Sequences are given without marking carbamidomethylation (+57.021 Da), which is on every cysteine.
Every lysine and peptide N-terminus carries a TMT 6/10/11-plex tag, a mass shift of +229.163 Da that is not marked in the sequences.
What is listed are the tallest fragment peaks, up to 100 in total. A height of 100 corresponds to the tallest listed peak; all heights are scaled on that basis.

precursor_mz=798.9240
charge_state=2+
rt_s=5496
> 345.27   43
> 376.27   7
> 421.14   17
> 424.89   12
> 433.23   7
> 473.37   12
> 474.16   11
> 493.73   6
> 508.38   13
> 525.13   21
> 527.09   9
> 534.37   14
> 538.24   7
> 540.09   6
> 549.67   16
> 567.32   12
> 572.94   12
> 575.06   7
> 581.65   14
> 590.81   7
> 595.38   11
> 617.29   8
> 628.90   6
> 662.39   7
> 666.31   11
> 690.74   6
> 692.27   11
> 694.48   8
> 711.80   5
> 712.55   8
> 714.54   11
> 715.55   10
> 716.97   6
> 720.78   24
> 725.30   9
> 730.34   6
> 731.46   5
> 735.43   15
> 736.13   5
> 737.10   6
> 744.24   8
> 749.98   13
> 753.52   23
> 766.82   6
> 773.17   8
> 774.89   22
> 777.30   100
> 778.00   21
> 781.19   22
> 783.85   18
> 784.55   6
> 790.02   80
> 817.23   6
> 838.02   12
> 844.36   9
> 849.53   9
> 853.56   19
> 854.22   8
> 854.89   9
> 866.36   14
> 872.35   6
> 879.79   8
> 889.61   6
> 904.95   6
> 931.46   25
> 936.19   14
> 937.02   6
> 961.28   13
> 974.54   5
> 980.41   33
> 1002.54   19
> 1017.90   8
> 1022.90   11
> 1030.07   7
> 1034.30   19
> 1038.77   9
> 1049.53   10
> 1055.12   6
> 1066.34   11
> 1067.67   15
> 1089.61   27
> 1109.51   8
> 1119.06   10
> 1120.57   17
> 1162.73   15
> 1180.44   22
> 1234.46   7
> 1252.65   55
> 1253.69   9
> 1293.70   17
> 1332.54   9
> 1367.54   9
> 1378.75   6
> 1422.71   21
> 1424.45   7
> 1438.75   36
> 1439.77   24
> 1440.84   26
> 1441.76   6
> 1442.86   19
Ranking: {"DYSASINSLLER": 0.99}
Modified residues: only the fixed ones | Theoretical neutral mass: 1595.8358 Da | Organism: Homo sapiens | Order not shown by the fragments: S8-L10
Labelled peaks: 345.27 is b1, 508.38 is b2, 567.32 is a3, 595.38 is b3, 617.29 is y5, 666.31 is b4, 725.30 is a5, 735.43 is b5-H2O, 790.02 is p-H2O^2, 844.36 is y7, 866.36 is b6, 931.46 is y8, 980.41 is b7, 1002.54 is y9, 1049.53 is b8-H2O, 1089.61 is y10, 1252.65 is y11, 1253.69 is y11 M+1, 1293.70 is b10, 1422.71 is b11

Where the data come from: Sample source (organism): Homo sapiens. Sample details: fraction: 5. Protease used: trypsin. The mass spectrometer used was Orbitrap Fusion Lumos, with CID as the fragmentation method. The fragment scans are low resolution (about ±0.5 m/z).